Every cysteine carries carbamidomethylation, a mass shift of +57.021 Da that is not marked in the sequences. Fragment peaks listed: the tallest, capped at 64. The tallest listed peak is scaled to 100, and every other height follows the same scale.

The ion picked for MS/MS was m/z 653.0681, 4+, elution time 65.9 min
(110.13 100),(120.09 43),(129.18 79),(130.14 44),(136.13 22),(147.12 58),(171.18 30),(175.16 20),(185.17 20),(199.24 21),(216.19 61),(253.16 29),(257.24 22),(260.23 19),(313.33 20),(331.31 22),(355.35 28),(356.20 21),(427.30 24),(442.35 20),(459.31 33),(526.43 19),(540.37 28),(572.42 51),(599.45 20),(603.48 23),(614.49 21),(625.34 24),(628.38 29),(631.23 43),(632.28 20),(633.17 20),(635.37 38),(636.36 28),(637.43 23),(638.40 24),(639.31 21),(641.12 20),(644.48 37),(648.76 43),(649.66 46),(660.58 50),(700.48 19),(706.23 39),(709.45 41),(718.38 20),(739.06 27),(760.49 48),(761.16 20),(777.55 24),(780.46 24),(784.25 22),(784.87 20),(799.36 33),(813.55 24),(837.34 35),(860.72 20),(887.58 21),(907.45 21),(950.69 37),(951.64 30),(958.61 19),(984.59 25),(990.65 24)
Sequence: TNYDHPNAM(ox)DHSLLFQHLQALK
Conf.: 0.99
Lower-ranked matches: none
Chemical formula: C115H173N33O35S | Calculated monoisotopic mass: 2608.2493 Da | Precursor mass error: -2.3 ppm | Matched intensity: 49% | Bond coverage: 12 of 21
Ion assignments:
(110.13 100) "imm H",(120.09 43) "imm F",(129.18 79) "y1-H2O",(130.14 44) "none",(136.13 22) "imm Y",(147.12 58) "y1",(171.18 30) "none",(175.16 20) "none",(185.17 20) "none",(199.24 21) "none",(216.19 61) "b2",(253.16 29) "none",(257.24 22) "none",(260.23 19) "y2",(313.33 20) "none",(331.31 22) "y3",(355.35 28) "y6++",(356.20 21) "none",(427.30 24) "none",(442.35 20) "none",(459.31 33) "y4",(526.43 19) "none",(540.37 28) "none",(572.42 51) "y5",(599.45 20) "none",(603.48 23) "none",(614.49 21) "none",(625.34 24) "none",(628.38 29) "none",(631.23 43) "b5",(632.28 20) "b5 M+1",(633.17 20) "none",(635.37 38) "none",(636.36 28) "none",(637.43 23) "none",(638.40 24) "none",(639.31 21) "none",(641.12 20) "none",(644.48 37) "none",(648.76 43) "prec-H2O++++",(649.66 46) "y11++",(660.58 50) "y17+++",(700.48 19) "b12++",(706.23 39) "y18+++",(709.45 41) "y6",(718.38 20) "none",(739.06 27) "none",(760.49 48) "b19+++",(761.16 20) "none",(777.55 24) "none",(780.46 24) "none",(784.25 22) "none",(784.87 20) "none",(799.36 33) "none",(813.55 24) "b14++",(837.34 35) "none",(860.72 20) "none",(887.58 21) "none",(907.45 21) "none",(950.69 37) "b16++",(951.64 30) "none",(958.61 19) "none",(984.59 25) "y8",(990.65 24) "none"

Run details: For digestion, trypsin was used. Data acquired on Orbitrap Fusion Lumos. Fragment tolerance: 0.5 m/z.